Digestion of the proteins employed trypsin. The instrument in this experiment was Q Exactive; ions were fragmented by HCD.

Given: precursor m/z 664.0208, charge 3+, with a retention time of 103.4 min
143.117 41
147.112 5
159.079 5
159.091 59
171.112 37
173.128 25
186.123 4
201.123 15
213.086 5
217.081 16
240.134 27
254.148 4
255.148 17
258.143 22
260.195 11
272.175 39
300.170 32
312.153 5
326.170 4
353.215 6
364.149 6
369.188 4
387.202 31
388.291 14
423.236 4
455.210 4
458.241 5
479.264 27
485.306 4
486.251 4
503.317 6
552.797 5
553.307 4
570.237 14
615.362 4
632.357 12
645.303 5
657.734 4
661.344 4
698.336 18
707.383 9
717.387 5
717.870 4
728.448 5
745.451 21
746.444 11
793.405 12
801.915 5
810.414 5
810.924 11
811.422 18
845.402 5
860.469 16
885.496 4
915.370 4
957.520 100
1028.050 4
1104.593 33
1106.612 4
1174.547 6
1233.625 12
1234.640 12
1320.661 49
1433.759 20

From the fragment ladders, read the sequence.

Taking the precursor at m/z 664.0208 with its charge of 3+, we get a neutral mass of 1989.041 Da.

The y ladder begins at 19.018 (water plus a proton) and is read from the C-terminus:
y1 147.112: +128.094 = K
y2 260.195: +113.083 = L/I
y3 388.291: +128.096 = K
y4 503.317: +115.026 = D
y5 632.357: +129.040 = E
y6 745.451: +113.094 = L/I
y7 860.469: +115.018 = D
y8 957.520: +97.051 = P
y9 1104.593: +147.073 = F
y10 1233.625: +129.032 = E
y11 1320.661: +87.036 = S
y12 1433.759: +113.098 = L/I
Subtracting the last y ion from MH+: 556.29 = an unassigned stretch

b ions in order from the N-terminus, measured from a proton (1.007):
b2 171.112: +170.105 = a mass that would fit A + V, or G + L/I
b3 258.143: +87.031 = S

Joining the ladders at b 258.143 and y 1433.759: 299.15 = a mass that would fit L/I + W

So far the sequence reads <gap 170.105>S<gap 299.15>LSEFPDLEDKLK, with masses in place of the unread parts. Read L as L or I.

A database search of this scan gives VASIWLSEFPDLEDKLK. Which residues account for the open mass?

170.105 = VA (calculated 170.106)
299.15 = IW (calculated 299.163)
Its calculated mass is 1989.046 Da, and the precursor gives 1989.041.

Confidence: 99%
Peaks accounted for: a2 at 143.117, y1 at 147.112, Imm-W at 159.091, b2 at 171.112, internal SI-CO at 173.128, internal SI at 201.123, internal PD at 213.086, internal SE at 217.081, b3-H2O at 240.134, b3 at 258.143, y2 at 260.195, internal IW-CO at 272.175, internal IW at 300.170, internal PDL at 326.170, b4-H2O at 353.215, internal SEF at 364.149, internal SIW-H2O at 369.188, internal SIW at 387.202, y3 at 388.291, internal PDLE at 455.210, internal ASIW at 458.241, y8++ at 479.264, y4-H2O at 485.306, internal LEDK at 486.251, y4 at 503.317, y9++ at 552.797, internal PDLED at 570.237, y5 at 632.357, internal PDLEDK at 698.336, y6 at 745.451, y13++ at 810.414, y7 at 860.469, y8 at 957.520, y9 at 1104.593, y10 at 1233.625, y11 at 1320.661, y12 at 1433.759